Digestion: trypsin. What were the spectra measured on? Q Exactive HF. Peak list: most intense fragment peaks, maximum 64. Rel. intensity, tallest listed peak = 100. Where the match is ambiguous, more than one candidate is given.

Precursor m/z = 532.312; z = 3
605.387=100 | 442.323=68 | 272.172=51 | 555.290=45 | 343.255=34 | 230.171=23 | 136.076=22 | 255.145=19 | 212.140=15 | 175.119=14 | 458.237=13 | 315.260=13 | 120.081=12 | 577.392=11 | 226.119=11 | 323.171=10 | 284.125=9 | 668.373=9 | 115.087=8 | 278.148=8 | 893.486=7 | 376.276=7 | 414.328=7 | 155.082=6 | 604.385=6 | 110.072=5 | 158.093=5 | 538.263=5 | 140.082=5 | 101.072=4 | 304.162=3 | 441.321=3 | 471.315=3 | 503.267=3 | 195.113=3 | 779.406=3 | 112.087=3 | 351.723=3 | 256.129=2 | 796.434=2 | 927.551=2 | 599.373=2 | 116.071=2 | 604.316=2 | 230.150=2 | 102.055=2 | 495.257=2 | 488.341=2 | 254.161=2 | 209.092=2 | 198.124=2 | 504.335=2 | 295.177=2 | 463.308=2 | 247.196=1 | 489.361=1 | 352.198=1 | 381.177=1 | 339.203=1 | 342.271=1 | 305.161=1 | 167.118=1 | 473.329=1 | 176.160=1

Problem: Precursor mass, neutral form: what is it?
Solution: Neutral mass = 3 × (m/z − 1.00728) = 1593.914 Da.

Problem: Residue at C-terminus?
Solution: The residue is arginine (R).

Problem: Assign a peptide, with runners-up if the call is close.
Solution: [TMT6plex]-IVYPPQLPGEPR, 99%

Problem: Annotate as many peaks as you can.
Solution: 175.12 (y1) | 272.17 (y2) | 458.24 (y4) | 555.29 (y5) | 278.15 (y5(2+)) | 668.37 (y6) | 796.43 (y7) | 893.49 (y8) | 343.26 (b1) | 442.32 (b2) | 605.39 (b3) | 927.55 (b6) | 158.09 (y1-NH3) | 254.16 (y2-H2O) | 255.15 (y2-NH3) | 538.26 (y5-NH3) | 779.41 (y7-NH3) | 315.26 (a1) | 414.33 (a2) | 577.39 (a3) | 155.08 (internal PG) | 167.12 (internal PP-CO) | 195.11 (internal PP) | 198.12 (internal PQ-CO) | 226.12 (internal PQ) | 284.13 (internal PGE) | 323.17 (internal PPQ) | 339.20 (internal PQL) | 381.18 (internal PGEP) | 101.07 (imm. Q) | 102.06 (imm. E) | 112.09 (imm. R-NH3) | 136.08 (imm. Y) | 230.17 (whole tag)

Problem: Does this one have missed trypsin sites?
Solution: No missed sites.